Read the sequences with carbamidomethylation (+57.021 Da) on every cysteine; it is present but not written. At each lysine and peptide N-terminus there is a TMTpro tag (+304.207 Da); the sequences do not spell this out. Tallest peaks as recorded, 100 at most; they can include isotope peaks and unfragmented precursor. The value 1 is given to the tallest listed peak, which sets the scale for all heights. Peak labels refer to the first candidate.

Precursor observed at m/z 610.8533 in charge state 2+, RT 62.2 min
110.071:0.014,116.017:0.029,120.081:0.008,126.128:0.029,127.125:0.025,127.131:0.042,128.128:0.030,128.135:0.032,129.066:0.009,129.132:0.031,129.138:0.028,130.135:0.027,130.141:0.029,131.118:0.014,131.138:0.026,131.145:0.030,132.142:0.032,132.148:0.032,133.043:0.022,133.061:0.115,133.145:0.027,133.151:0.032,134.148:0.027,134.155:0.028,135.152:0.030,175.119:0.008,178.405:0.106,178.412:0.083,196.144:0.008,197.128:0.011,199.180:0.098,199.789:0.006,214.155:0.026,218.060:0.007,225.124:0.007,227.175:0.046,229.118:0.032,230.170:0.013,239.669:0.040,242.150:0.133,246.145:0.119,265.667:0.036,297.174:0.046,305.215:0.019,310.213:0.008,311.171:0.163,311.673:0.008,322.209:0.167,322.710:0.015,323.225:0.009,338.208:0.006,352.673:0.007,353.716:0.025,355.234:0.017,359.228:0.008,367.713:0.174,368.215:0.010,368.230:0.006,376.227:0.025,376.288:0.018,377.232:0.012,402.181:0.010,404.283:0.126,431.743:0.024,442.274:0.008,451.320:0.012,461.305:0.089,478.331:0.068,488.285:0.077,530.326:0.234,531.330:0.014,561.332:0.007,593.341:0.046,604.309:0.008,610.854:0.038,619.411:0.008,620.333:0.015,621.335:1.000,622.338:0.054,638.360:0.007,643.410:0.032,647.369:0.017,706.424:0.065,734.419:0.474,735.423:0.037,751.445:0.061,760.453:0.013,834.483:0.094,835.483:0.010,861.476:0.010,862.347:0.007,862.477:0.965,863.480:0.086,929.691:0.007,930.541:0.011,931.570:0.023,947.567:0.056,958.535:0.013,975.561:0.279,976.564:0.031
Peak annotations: 246.145 [y2 +IN], 359.228 [y3 +L], 404.283 [b1 +V], 461.305 [b2 +G], 621.335 [b3 +C], 734.419 [b4 +L], 862.477 [b5 +Q], 975.561 [b6 +L], 229.118 [y2-NH3], 958.535 [b6-NH3], 376.288 [a1], 593.341 [a3], 706.424 [a4], 834.483 [a5], 947.567 [a6], 610.854 [p++], 199.180 [internal LI-CO], 214.155 [internal LQ-CO], 218.060 [internal GC], 227.175 [internal LI], 242.150 [internal LQ], 355.234 [internal LQL], 402.181 [internal CLQ], 133.043 [imm. C(cam)], 305.215 [cleaved tag], 126.128 [reporter ion], 127.125 [reporter ion], 127.131 [reporter ion], 128.128 [reporter ion], 128.135 [reporter ion], 129.132 [reporter ion], 129.138 [reporter ion], 130.135 [reporter ion], 130.141 [reporter ion], 131.138 [reporter ion], 131.145 [reporter ion], 132.142 [reporter ion], 132.148 [reporter ion], 133.145 [reporter ion], 133.151 [reporter ion], 134.148 [reporter ion], 134.155 [reporter ion], 135.152 [reporter ion], 622.338 [b3 iso1], 735.423 [b4 iso1], 835.483 [a5 iso1], 863.480 [b5 iso1], 976.564 [b6 iso1]
Top hit: VGCLQLIN
Reliability: confident
Runners-up: none found
Modified residues: only the fixed ones
Chemical formula: C47[13C]7H94N12[15N]2O15S
Precursor mass error: +0.1 ppm
Matched intensity: 71%
Cleavages seen: 6 of 7
Observed mass: 1219.692 Da
Specificity: one end was not made by the enzyme

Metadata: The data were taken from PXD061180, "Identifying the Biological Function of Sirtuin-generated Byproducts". Sample origin: Homo sapiens. The study asks whether O-acetyl-ADP-ribose, a byproduct of sirtuin deacetylation, and related metabolites bind proteins. HCT116 cell lysates were treated with water or each metabolite, heated over a temperature gradient, and the soluble proteome was quantified in one TMTpro multiplex using a proteome integral solubility (PISA) assay. The runs are basic reversed-phase fractions of that single multiplex. Recorded for this sample: strain: HCT116; material: cell lysate; extract: soluble fraction after 48-58 °C heat gradient; multiplexed treatments: water control, O-acetyl-ADP-ribose, ADP-ribose, nicotinamide, NAD, AMP (1 mM each). The digestion used trypsin. Instrument: Orbitrap Fusion Lumos; fragmentation: HCD.